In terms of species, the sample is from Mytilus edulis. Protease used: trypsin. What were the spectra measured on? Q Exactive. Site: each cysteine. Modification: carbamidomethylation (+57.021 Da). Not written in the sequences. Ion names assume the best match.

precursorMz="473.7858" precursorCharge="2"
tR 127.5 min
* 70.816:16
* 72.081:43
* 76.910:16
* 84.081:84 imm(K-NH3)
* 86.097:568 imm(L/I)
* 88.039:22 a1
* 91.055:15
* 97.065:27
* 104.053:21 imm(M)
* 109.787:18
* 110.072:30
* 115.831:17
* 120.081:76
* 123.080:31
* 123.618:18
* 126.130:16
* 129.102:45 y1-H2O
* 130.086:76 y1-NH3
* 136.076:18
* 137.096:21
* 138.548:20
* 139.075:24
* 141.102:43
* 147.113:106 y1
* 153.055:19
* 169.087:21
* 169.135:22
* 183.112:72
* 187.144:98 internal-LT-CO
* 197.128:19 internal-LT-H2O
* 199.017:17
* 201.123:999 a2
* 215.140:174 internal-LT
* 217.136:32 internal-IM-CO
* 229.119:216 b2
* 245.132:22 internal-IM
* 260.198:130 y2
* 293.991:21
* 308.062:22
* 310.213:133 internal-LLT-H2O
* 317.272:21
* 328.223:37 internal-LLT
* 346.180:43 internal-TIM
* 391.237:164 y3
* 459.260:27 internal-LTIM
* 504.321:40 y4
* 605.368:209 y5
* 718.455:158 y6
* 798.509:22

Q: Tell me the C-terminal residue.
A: Lysine, written K.

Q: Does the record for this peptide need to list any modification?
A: Negative.

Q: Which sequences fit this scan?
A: DLLTIMLK, near certain

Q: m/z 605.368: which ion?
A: m/z 605.368 = y5; the last 5 residues (TIMLK), charge 1+.